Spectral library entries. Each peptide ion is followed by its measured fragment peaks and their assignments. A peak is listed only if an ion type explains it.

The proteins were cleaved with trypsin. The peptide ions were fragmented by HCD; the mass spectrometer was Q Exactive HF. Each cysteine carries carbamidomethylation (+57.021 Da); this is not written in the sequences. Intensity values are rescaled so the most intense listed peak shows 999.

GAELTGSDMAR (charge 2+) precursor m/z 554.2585
129.07[650] <b2+>
158.09[163] <y1-NH3+>
175.12[999] <y1+>
230.11[155] <a3+>
258.11[419] <b3+>
377.20[207] <y3+>
579.25[93] <y5+>
636.28[516] <y6+>
737.32[793] <y7+>
850.41[257] <y8+>
ID confidence: confident

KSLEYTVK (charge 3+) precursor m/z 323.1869
129.10[999] <y1-H2O+>
130.09[486] <y1-NH3+>
136.08[619] <immonium Y>
147.11[821] <y1+>
198.12[40] <b2-H2O+>
199.11[14] <b2-NH3+>
216.13[149] <b2+>
228.17[28] <y2-H2O+>
246.18[195] <y2+>
329.22[17] <b3+>
347.23[227] <y3+>
420.23[32] <y7++>
ID confidence: confident